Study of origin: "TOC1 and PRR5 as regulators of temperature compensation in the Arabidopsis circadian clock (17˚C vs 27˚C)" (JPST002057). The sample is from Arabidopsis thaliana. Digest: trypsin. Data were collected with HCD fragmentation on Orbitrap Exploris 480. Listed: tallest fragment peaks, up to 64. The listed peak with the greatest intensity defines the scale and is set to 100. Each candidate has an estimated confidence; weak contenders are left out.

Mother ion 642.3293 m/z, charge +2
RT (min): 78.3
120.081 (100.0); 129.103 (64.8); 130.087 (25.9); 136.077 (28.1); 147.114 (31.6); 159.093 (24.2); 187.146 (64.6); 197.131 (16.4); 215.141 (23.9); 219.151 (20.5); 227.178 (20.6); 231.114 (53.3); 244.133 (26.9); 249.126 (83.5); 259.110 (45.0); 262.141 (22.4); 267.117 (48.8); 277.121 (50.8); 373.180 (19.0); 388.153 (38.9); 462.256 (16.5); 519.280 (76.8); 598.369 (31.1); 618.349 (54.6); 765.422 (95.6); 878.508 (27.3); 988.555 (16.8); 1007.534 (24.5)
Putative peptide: EFEIFVGSLDK
Probability: 99%
Bonds covered: 8 of 10; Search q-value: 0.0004
Annotation:
147.11	y1 +K
262.14	y2 +D
462.26	y4 +SL
519.28	y5 +G
618.35	y6 +V
765.42	y7 +F
878.51	y8 +I
1007.53	y9 +E
277.12	b2 +EF
129.10	y1-H2O
130.09	y1-NH3
244.13	y2-H2O
259.11	b2-H2O
388.15	b3-H2O
249.13	a2
120.08	imm(F)